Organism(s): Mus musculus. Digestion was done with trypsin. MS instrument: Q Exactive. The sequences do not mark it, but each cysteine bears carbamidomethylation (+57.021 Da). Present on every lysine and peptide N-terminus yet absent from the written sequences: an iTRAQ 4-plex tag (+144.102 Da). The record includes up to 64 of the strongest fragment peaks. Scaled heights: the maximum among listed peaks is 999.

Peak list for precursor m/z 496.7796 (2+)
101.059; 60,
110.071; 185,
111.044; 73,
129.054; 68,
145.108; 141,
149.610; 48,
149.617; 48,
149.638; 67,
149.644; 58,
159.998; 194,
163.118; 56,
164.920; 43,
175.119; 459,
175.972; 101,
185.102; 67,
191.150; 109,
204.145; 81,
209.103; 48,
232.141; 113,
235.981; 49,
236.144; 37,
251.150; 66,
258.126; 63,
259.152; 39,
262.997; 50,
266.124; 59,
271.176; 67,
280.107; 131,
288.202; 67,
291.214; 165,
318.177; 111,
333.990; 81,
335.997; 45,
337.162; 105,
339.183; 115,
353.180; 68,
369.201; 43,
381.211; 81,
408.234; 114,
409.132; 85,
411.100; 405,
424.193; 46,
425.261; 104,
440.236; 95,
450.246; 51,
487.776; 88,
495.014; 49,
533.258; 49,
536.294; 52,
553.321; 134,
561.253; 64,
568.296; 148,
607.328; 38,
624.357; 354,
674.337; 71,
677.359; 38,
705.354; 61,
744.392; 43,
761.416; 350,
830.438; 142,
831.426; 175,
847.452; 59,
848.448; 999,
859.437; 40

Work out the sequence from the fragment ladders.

The 2+ precursor at m/z 496.7796 corresponds to a neutral mass of 991.545 Da.

In the y series, reading runs from the C-terminus and begins at water plus a proton (19.018):
y1 175.119: +156.101 = R
y2 288.202: +113.083 = L/I
y3 425.261: +137.059 = H
y4 553.321: +128.060 = Q
y5 624.357: +71.036 = A
y6 761.416: +137.059 = H
The gap from the last y ion to the whole peptide (MH+) is 231.14, which corresponds to S with the terminal +144.10

b ions read from the N-terminal end; the starting point is a proton (1.007):
b1 232.141: +231.134 = S with the terminal +144.10
b2 369.201: +137.060 = H
b3 440.236: +71.035 = A
b4 568.296: +128.060 = Q
b5 705.354: +137.058 = H
The last b ion falls 269.19 short of MH+ minus water, which corresponds to a gap (could be L/I + R, in either order)

The match is the peptide SHAQHLR. Its calculated mass is 991.543 Da. Note that the steps do not separate L from I.

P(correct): 99%
Annotation: y1 at 175.119; y2 at 288.202; y3 at 425.261; y4 at 553.321; y5 at 624.357; y6 at 761.416; y6^2 at 381.211; b1 at 232.141; b2 at 369.201; b3 at 440.236; b4 at 568.296; b5 at 705.354; b5^2 at 353.180; y2-NH3 at 271.176; y3-NH3 at 408.234; y4-NH3 at 536.294; y5-NH3 at 607.328; y6-NH3 at 744.392; a1 at 204.145; a5 at 677.359; p-H2O^2 at 487.776; HAQ internal at 337.162; AQHL internal at 450.246; imm(H) at 110.071; tag ion at 145.108